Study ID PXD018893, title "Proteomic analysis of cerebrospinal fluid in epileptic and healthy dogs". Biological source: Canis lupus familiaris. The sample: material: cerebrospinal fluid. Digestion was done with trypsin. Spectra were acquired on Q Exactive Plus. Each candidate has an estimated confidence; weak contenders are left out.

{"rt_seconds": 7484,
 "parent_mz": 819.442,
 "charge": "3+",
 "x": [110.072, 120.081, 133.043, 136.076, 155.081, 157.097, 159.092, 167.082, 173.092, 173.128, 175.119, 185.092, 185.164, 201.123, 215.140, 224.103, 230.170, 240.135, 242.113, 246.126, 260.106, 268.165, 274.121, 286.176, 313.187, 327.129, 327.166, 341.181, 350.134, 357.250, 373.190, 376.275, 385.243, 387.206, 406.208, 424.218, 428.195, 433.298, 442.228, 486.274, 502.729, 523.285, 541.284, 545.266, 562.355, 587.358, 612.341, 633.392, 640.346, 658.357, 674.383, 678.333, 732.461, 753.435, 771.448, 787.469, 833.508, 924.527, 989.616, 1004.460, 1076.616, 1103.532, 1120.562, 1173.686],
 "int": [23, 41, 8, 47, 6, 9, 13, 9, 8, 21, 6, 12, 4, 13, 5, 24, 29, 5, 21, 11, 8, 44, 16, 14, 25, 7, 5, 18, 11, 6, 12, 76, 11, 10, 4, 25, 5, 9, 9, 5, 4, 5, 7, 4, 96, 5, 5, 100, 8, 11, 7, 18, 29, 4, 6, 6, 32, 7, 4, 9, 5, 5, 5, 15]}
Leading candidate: ATLVC[+57.0215]LISDFYPSGVTVAWK[+229.1629] (confidence 99%)
Matched intensity: 80%
Cleavages seen: 14 of 19
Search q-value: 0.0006
Fragment ions: 120.081 (Imm-F); 133.043 (Imm-C(cam)); 136.076 (Imm-Y); 155.081 (b2-H2O); 157.097 (GV internal); 159.092 (Imm-W); 167.082 (PS-H2O internal); 173.092 (b2); 173.128 (IS-CO internal); 185.092 (PS internal); 201.123 (IS internal); 215.140 (TL internal); 224.103 (PSG-H2O internal); 230.170 (intact tag); 242.113 (PSG internal); 246.126 (C[+57.0215]L-CO internal); 260.106 (VC[+57.0215] internal); 268.165 (b3-H2O); 274.121 (C[+57.0215]L internal); 286.176 (b3); 341.181 (PSGV internal); 350.134 (SDF internal); 357.250 (a4); 373.190 (LVC[+57.0215] internal); 376.275 (y1); 385.243 (b4); 387.206 (C[+57.0215]LI internal); 442.228 (PSGVT internal); 486.274 (LVC[+57.0215]L internal); 545.266 (b5); 562.355 (y2); 633.392 (y3); 640.346 (b6-H2O); 658.357 (b6); 732.461 (y4); 753.435 (b7-H2O); 771.448 (b7); 833.508 (y5); 1076.616 (y8); 1120.562 (b10); 1173.686 (y9)